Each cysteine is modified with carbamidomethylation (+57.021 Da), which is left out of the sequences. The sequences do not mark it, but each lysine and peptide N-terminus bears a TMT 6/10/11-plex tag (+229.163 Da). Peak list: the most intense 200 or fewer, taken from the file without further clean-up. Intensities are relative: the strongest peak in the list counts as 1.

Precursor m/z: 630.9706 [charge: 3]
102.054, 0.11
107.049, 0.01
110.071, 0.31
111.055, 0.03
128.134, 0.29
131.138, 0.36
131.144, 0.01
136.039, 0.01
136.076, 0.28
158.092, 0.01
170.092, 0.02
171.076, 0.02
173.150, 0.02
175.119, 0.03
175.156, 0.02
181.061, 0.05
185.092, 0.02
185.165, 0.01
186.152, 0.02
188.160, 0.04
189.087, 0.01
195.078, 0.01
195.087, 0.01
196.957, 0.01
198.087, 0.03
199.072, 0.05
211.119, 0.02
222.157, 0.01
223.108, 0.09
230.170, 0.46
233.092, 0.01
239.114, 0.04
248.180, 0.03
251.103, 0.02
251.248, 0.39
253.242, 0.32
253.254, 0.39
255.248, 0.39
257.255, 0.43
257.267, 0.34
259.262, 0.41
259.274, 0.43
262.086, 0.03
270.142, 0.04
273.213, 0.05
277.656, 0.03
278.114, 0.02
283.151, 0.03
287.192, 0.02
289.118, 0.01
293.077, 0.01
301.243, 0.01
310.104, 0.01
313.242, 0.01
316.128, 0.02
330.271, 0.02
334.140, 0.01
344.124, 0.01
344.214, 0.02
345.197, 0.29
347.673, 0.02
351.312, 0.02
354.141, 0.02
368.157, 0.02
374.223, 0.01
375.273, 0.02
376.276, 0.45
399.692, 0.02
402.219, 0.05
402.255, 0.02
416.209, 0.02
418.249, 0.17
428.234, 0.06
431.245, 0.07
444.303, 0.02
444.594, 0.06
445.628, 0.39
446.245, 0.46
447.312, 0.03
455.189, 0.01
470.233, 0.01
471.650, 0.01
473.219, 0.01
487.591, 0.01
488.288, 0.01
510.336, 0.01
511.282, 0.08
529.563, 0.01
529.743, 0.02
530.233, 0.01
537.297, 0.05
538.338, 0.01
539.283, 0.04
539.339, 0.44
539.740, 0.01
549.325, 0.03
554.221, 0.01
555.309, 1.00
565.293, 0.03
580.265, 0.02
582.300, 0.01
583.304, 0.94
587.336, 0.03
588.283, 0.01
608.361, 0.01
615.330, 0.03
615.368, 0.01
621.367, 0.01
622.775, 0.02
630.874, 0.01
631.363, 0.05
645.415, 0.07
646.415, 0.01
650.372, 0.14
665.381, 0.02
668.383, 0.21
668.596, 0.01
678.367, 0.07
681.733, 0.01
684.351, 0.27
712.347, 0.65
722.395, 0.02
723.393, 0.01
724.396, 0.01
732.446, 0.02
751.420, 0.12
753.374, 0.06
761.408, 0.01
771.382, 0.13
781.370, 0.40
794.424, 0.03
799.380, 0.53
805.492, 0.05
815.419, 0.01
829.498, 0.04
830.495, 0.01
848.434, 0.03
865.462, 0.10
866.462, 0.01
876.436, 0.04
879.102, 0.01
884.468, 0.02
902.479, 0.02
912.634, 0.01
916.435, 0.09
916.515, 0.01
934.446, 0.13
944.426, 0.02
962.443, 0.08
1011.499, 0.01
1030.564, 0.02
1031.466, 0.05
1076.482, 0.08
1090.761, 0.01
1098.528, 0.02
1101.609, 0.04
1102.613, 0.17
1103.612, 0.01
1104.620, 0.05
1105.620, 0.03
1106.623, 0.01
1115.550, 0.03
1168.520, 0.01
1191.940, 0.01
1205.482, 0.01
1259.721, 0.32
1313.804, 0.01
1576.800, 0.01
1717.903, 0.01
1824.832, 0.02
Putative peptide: DTHESYNM(+15.99)EYK
Probability correct: 0.99
Other candidates: n/a
Modified residues: oxidation on M8
Formula: C76[13C]8H125N17[15N]2O28S
Theoretical neutral mass: 1889.8871 Da
Precursor error: +1.5 ppm
Share of listed intensity explained: 57%
Cleavages seen: 10 of 10
Protein match: Vitellogenin domain-containing protein (MGAL_10B076141, A0A8B6HLJ4)
Residues: 980-990
Taxon: Mytilus galloprovincialis
Measured neutral mass: 1889.890 Da
Order taken from the database: none
Peak identities:
* 102.054 = imm. E
* 110.071 = imm. H
* 128.134 = tag reporter
* 131.138 = tag reporter
* 131.144 = tag reporter
* 136.076 = imm. Y
* 211.119 = int(TH-CO)
* 223.108 = int(SY-CO)
* 230.170 = tag ion
* 233.092 = int(SY-H2O)
* 239.114 = int(TH)
* 251.103 = int(SY)
* 262.086 = int(NM(+15.99))
* 278.114 = int(YN)
* 283.151 = b3-H2O 2+
* 345.197 = b1
* 347.673 = b4-H2O 2+
* 354.141 = int(HES)
* 368.157 = int(THE)
* 376.276 = y1
* 418.249 = a2
* 428.234 = b2-H2O
* 446.245 = b2
* 455.189 = int(THES)
* 529.743 = b7-H2O 2+
* 530.233 = b7-NH3 2+
* 539.339 = y2
* 555.309 = a3
* 565.293 = b3-H2O
* 583.304 = b3
* 650.372 = y3-H2O
* 668.383 = y3
* 684.351 = a4
* 712.347 = b4
* 751.420 = y4-CH4SO
* 771.382 = a5
* 781.370 = b5-H2O
* 799.380 = b5
* 815.419 = y4
* 865.462 = y5-CH4SO
* 866.462 = y5-CH4SO isotope
* 934.446 = a6
* 944.426 = b6-H2O
* 962.443 = b6
* 1076.482 = b7

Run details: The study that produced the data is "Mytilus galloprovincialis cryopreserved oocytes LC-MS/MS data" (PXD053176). Sampled organism(s): Mytilus galloprovincialis. The sample: material: oocytes; multiplexed conditions: seawater control, DMSO 1.5 M, ethylene glycol 1.5 M, each cryoprotectant with flash freezing or monitored slow freezing; fraction: 4. Proteins were subjected to digestion with trypsin. MS/MS acquired on LTQ Orbitrap Elite.